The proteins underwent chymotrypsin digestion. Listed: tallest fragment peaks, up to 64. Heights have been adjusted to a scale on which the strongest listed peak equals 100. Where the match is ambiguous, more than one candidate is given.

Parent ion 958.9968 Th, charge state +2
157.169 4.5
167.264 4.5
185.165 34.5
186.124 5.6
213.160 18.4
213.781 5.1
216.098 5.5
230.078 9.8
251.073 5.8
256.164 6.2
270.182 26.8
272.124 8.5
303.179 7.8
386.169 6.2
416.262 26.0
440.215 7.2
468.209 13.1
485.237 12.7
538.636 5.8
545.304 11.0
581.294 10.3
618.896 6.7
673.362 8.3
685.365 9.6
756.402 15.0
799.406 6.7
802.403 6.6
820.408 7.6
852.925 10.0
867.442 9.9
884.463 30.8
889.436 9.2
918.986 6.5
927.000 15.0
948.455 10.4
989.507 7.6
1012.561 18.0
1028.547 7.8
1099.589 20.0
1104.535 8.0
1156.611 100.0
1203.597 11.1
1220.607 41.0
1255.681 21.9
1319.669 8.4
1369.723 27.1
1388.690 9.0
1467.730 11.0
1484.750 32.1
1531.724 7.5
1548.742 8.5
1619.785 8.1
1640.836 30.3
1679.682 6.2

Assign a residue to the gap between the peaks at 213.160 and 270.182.
With a residue mass of 57.021, glycine (G) matches the gap of 57.022.

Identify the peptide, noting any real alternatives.
1) LVGVDNVGSKQM[+15.9949]QEIRQ	99%

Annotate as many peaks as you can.
y10-CH4SO at 1156.61, y10 at 1220.61, a2 at 185.17, y13-CH4SO at 1484.75, y7-CH4SO at 884.46, y15-CH4SO at 1640.84, y12-CH4SO at 1369.72, b3 at 270.18, y3 at 416.26, y11-CH4SO at 1255.68, y9-CH4SO at 1099.59, b2 at 213.16, y8-CH4SO at 1012.56, prec-CH4SO++ at 927.00, y6-CH4SO at 756.40, y10-NH3 at 1203.60, y4 at 545.30, y7 at 948.46, b6-NH3 at 581.29, y15++ at 852.93, int(GVD) at 272.12, y13 at 1548.74, y11 at 1319.67, y5 at 673.36, y2 at 303.18, y6 at 820.41, y13-NH3 at 1531.72, b15-NH3++ at 799.41, y6-H2O at 802.40, int(GVDN) at 386.17, int(VGV) at 256.16

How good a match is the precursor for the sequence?
The deviation from the calculated m/z of 958.9966 is +0.3 ppm.